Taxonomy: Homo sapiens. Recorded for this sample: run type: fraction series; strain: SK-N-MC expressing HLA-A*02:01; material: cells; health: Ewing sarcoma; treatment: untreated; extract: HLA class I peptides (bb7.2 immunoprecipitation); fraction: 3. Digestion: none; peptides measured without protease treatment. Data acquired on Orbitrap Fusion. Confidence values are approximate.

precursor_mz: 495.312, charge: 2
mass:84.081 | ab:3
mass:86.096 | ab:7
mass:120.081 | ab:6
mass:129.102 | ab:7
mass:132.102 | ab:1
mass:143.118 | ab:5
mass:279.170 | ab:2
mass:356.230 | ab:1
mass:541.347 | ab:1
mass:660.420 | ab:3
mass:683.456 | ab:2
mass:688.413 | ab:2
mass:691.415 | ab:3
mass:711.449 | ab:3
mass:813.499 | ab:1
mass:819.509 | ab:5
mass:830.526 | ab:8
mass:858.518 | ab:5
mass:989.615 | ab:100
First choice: GLKGKNIFL - 0.99
Elemental formula: C47H80N12O11
Intensity explained: 91%
Bonds covered: 5 of 8
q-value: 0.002
Neutral mass: 988.609 Da
Order not shown by the fragments: G1-L2, K5-I7
Ion assignments:
* 84.081 = imm(K-NH3)
* 86.096 = imm(L/I)
* 120.081 = imm(F)
* 132.102 = y1
* 143.118 = a2
* 279.170 = y2
* 356.230 = b4
* 683.456 = a7
* 691.415 = y6
* 711.449 = b7
* 819.509 = y7
* 830.526 = a8
* 858.518 = b8
* 989.615 = precursor